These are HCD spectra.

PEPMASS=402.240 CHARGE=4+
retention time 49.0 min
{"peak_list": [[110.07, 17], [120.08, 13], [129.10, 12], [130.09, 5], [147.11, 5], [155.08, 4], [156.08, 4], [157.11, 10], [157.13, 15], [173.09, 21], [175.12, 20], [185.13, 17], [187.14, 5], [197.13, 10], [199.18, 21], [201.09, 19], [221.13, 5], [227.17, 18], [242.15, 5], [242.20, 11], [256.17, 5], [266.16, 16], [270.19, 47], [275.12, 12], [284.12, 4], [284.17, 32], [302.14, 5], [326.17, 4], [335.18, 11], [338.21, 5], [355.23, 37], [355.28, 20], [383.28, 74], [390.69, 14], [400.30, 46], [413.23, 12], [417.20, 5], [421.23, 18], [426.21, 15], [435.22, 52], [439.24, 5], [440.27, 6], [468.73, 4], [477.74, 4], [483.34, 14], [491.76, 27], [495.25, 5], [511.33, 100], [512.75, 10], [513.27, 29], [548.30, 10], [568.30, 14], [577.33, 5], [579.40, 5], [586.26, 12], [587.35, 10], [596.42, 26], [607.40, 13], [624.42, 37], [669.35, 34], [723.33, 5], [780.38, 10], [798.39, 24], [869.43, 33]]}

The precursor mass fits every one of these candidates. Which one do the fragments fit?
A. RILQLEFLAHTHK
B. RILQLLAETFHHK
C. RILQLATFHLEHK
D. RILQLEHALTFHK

(B)
Matched b and y ions: 9 for A, 16 for B, 9 for C and 9 for D.

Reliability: 90%
Peaks accounted for: imm(H) 110.07 | imm(F) 120.08 | y1-18 129.10 | y1-17 130.09 | y1 147.11 | LA-28 internal 157.13 | AE-28 internal 173.09 | LA internal 185.13 | IL-28 internal 199.18 | AE internal 201.09 | IL internal 227.17 | LQ internal 242.15 | a2 242.20 | b4(2+) 256.17 | y2-18 266.16 | b2 270.19 | HH internal 275.12 | AET-18 internal 284.12 | y2 284.17 | AET internal 302.14 | y5-18(2+) 326.17 | y5(2+) 335.18 | ILQ internal 355.23 | a3 355.28 | b3 383.28 | y6-18(2+) 390.69 | y3 421.23 | y7-18(2+) 426.21 | y7(2+) 435.22 | a4 483.34 | y8(2+) 491.76 | b4 511.33 | y9(2+) 548.30 | y4 568.30 | a5 596.42 | b5-17 607.40 | b5 624.42 | y5 669.35 | y6-18 780.38 | y6 798.39 | y7 869.43